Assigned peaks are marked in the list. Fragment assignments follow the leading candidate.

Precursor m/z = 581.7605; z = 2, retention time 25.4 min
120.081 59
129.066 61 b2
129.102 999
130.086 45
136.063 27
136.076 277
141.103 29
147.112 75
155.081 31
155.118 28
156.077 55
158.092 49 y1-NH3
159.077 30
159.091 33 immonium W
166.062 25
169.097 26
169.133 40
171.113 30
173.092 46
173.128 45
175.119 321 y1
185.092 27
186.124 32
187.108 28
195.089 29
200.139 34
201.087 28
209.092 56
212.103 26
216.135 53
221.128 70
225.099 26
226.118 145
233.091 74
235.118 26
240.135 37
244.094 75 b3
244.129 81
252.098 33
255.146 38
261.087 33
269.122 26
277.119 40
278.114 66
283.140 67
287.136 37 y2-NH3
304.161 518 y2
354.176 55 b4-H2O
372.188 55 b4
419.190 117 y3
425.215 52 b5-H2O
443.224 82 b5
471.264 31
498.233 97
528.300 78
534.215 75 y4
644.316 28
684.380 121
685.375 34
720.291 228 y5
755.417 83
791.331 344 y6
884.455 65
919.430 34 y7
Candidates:
- AGDKAWDDER [99%]
Modified residues: none
Error: +1.2 ppm
Share of listed intensity explained: 38%
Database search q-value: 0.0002
Order not shown by the fragments: A1-G2

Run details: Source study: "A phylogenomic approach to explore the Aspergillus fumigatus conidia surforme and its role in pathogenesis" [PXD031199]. Conditions of this sample: material: conidial surface peptides (trypsin shaving); medium: potato dextrose agar. The protein sample was treated with trypsin for digestion. The instrument used was Q Exactive HF.